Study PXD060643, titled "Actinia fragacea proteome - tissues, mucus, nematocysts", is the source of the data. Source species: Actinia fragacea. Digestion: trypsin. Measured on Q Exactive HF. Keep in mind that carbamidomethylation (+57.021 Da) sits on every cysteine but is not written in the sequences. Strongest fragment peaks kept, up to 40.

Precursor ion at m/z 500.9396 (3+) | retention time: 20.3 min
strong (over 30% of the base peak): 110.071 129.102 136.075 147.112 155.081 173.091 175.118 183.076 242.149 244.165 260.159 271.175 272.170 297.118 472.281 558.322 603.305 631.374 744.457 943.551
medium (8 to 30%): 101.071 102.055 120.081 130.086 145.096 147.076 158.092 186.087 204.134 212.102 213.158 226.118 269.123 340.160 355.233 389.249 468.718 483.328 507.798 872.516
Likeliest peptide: EAGGATAAQLELNKK, 99%
Modified residues: none
Theoretical neutral mass: 1499.7944 Da
Mass error: +1.7 ppm
Share of listed intensity explained: 41%
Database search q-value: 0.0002
Neutral mass: 1499.797 Da
Residues the ladder does not order: E1-A5, E11-L12, N13-K14
Fragment matches: a2 = 173.091, y1-H2O = 129.102, b2-H2O = 183.076, y10 2+ = 558.322, y6 = 744.457, b4-H2O = 297.118, y8 = 943.551, y1 = 147.112, y8 2+ = 472.281, y5 = 631.374, y7 = 872.516, imm(Q) = 101.071, y9 2+ = 507.798, int(AGG) = 186.087, y1-NH3 = 130.086, a1 = 102.055, y3 = 389.249